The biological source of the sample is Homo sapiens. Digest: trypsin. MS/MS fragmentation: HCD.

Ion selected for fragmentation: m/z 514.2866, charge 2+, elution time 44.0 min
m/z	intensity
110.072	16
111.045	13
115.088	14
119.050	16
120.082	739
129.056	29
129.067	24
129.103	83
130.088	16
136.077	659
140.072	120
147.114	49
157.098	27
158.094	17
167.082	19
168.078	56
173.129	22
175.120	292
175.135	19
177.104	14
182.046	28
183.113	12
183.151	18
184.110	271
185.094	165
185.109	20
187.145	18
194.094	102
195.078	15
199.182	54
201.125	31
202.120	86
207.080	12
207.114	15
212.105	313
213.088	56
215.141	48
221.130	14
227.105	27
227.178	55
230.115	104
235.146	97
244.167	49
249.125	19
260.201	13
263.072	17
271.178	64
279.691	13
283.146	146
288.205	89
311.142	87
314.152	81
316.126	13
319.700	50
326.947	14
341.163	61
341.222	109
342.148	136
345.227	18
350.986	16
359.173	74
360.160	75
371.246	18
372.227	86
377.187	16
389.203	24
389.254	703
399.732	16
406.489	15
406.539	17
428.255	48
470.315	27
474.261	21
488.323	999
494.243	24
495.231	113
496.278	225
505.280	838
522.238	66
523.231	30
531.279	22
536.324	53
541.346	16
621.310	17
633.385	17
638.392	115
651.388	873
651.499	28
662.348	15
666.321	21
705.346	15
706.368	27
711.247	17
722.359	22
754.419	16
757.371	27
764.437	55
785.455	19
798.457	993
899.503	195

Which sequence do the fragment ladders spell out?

Since the precursor at m/z 514.2866 has charge 2+, its neutral mass is 1026.559 Da.

y series, C-terminal end first, starting from the mass of water plus a proton (19.018):
y1 175.120: +156.102 = R
y2 288.205: +113.085 = L/I
y3 389.254: +101.049 = T
y4 488.323: +99.069 = V
y5 651.388: +163.065 = Y
y6 798.457: +147.069 = F
y7 899.503: +101.046 = T
Going from the last y ion to the whole peptide (MH+): 128.06 = Q

b series, reading in from the N-terminus, initial value a proton (1.007):
b2 230.115: +229.108 = a gap (could be Q + T, in either order)
b3 377.187: +147.072 = F

It matches QTFYVTLR, which is 1026.550 Da by calculation. These steps cannot tell L from I.

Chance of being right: 99%
Ions assigned: 175.120 y1, 288.205 y2, 389.254 y3, 488.323 y4, 651.388 y5, 798.457 y6, 399.732 y6^2, 899.503 y7, 230.115 b2, 377.187 b3, 158.094 y1-17, 271.178 y2-17, 371.246 y3-18, 372.227 y3-17, 470.315 y4-18, 212.105 b2-18, 213.088 b2-17, 359.173 b3-18, 360.160 b3-17, 522.238 b4-18, 621.310 b5-18, 722.359 b6-18, 202.120 a2, 505.280 prec-18^2, 173.129 internal-VT-28, 183.113 internal-VT-18, 187.145 internal-TL-28, 201.125 internal-VT, 215.141 internal-TL, 221.130 internal-TF-28, 249.125 internal-TF, 283.146 internal-FY-28, 311.142 internal-FY, 120.082 imm. F, 136.077 imm. Y